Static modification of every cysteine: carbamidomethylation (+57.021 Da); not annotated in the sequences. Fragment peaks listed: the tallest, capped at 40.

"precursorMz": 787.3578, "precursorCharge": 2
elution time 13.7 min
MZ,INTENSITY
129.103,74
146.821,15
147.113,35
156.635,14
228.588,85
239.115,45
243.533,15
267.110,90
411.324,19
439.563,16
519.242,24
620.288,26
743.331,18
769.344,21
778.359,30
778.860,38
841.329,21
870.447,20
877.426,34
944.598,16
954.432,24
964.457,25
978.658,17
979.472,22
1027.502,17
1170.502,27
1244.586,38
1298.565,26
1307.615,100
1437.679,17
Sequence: HEGTGQSSGITDQEK [very strong, 99%]
Modifications: none; Calculated mass: 1572.7016 Da; Share of listed intensity explained: 62%; Source protein: CCR4-NOT transcription complex subunit 10 (CNOT10, Q9H9A5)
Interpreted peaks:
- y1, 147.113
- y4, 519.242
- y5, 620.288
- y8, 877.426
- y9, 964.457
- y13, 1307.615
- b2, 267.110
- b10, 954.432
- b12, 1170.502
- b13, 1298.565
- y1-H2O, 129.103
- a2, 239.115
- parent-H2O^2, 778.359
- parent-H2O^2 13C, 778.860

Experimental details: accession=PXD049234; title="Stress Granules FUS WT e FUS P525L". organism=Homo sapiens. Sample details: material: stress granule immunoprecipitate; genotype: FUS P525L; treatment: anti-GFP pull-down (GFP-G3BP1); stress: sodium arsenite 0.5 mM. The digest was prepared with trypsin. Tandem mass spectra were obtained on Orbitrap Exploris 480 by means of HCD fragmentation.